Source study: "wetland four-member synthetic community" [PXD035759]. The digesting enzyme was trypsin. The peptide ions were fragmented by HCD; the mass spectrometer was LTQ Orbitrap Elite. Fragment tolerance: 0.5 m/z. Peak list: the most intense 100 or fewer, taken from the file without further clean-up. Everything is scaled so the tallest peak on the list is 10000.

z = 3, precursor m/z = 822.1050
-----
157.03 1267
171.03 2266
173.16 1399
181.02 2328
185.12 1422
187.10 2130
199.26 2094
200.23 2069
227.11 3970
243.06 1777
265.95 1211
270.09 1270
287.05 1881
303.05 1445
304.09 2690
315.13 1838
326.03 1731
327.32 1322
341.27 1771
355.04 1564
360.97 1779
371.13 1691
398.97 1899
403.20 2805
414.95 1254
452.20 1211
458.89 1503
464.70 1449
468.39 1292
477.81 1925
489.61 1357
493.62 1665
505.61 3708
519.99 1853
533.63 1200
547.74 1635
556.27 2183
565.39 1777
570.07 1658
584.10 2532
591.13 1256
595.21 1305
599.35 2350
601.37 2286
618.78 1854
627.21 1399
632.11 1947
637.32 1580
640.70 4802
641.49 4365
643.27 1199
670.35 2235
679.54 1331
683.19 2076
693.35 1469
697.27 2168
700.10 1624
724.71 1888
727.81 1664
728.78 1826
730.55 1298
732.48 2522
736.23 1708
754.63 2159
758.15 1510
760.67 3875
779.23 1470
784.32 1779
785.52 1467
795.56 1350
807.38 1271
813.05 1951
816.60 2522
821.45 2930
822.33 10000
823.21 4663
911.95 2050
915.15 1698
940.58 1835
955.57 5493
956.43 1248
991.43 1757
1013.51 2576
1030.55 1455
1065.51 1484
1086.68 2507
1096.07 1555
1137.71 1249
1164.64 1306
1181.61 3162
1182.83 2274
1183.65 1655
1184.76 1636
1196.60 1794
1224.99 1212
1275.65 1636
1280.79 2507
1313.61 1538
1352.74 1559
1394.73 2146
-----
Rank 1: VGLAQALMGNPEVLILDEPTVGLD - fairly confident, 90%
Molecular formula: C109H182N26O36S; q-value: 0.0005; Species: Ruminiclostridium cellulolyticum; Observed mass: 2463.293 Da; Termini: one end was not made by the enzyme
Peak annotations: 304.09 (y3 +GLD), 403.20 (y4 +V), 601.37 (y6 +PT), 157.03 (b2 +VG), 270.09 (b3 +L), 341.27 (b4 +A), 327.32 (b7++ +QAL), 955.57 (b10 +MGN), 1181.61 (b12 +PE), 1280.79 (b13 +V), 697.27 (b14++ +L), 452.20 (b5-NH3), 1164.64 (b12-NH3), 956.43 (b10 13C)